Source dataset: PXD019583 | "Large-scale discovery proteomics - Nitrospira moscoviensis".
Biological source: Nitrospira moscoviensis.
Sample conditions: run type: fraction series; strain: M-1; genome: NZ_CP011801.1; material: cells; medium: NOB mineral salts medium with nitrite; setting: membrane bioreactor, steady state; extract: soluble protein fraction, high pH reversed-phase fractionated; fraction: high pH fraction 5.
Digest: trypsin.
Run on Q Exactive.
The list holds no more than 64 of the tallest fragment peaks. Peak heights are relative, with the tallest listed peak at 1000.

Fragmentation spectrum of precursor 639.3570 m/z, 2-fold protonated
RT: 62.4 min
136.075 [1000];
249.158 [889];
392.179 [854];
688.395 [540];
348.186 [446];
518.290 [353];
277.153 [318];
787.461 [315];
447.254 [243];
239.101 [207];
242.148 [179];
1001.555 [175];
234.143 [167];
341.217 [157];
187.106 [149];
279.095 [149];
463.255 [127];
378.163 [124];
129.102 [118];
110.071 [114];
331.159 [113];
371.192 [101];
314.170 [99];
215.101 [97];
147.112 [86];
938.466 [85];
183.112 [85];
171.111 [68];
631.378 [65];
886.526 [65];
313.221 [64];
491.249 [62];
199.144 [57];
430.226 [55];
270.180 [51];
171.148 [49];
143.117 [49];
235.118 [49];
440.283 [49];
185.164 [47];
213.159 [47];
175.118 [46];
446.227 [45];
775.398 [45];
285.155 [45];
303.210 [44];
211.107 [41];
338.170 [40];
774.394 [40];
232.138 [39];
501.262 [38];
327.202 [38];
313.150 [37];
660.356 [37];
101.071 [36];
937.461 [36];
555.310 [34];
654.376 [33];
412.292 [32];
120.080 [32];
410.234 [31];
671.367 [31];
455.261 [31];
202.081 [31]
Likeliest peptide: LYDVVGIAVNSK, 99%
Modifications: none
Chemical formula: C58H96N14O18
Calculated mass: 1276.7027 Da
Share of listed intensity explained: 84%
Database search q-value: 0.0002
Neutral mass: 1276.699 Da
Fragment matches: y1 (147.11) | y2 (234.14) | y3 (348.19) | y4 (447.25) | y5 (518.29) | y6 (631.38) | y7 (688.40) | y8 (787.46) | y9 (886.53) | y10 (1001.56) | b2 (277.15) | b3 (392.18) | b4 (491.25) | y1-H2O (129.10) | y3-NH3 (331.16) | y4-NH3 (430.23) | y5-NH3 (501.26) | y7-NH3 (671.37) | a2 (249.16) | a4 (463.26) | GI-CO internal (143.12) | GI internal (171.11) | VV-CO internal (171.15) | DV-CO internal (187.11) | VV internal (199.14) | NS internal (202.08) | DV internal (215.10) | GIA internal (242.15) | VGI internal (270.18) | YD internal (279.10) | AVN internal (285.16) | DVV internal (314.17) | VGIA internal (341.22) | DVVG internal (371.19) | YDV internal (378.16) | imm. Y (136.08)